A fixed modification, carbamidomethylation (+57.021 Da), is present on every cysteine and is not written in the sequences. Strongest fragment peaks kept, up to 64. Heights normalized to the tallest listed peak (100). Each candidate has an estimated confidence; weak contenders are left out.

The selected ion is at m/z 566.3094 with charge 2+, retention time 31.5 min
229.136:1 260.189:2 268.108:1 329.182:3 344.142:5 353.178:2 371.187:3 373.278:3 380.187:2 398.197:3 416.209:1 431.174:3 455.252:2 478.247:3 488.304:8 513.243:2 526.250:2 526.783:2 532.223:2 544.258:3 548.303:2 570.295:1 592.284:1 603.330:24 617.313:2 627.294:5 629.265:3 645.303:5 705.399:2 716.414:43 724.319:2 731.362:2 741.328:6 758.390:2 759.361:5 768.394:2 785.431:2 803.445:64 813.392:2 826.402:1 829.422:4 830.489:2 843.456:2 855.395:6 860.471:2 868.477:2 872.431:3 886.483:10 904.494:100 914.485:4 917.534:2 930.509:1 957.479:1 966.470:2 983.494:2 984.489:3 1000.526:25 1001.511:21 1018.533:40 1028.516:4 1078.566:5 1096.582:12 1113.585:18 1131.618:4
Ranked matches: {"LNTSLDDILK": "99%"}
Calculated mass: 1130.6183 Da | Matched intensity: 73% | Bond coverage: 8 of 9 | Protein match: RRM domain-containing protein (PDIGIT_LOCUS7315, A0A9W4UH81) | Protein positions: 9-18 | Residues the ladder does not order: L9-K10
Explained peaks:
  329.182 b3+
  344.142 int(LDD)
  373.278 y3+
  398.197 b4-H2O+
  416.209 b4+
  431.174 int(SLDD)
  488.304 y4+
  603.330 y5+
  627.294 b6-NH3+
  716.414 y6+
  785.431 y7-H2O+
  803.445 y7+
  855.395 b8-NH3+
  872.431 b8+
  886.483 y8-H2O+
  904.494 y8+
  1000.526 y9-H2O+
  1001.511 y9-NH3+
  1018.533 y9+
  1131.618 prec+

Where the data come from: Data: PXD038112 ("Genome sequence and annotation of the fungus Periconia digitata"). The sample was obtained from Periconia digitata. Sample conditions: strain: Y3 (CNCM I-4278); material: mycelium. Digested with trypsin. Instrument | timsTOF Pro.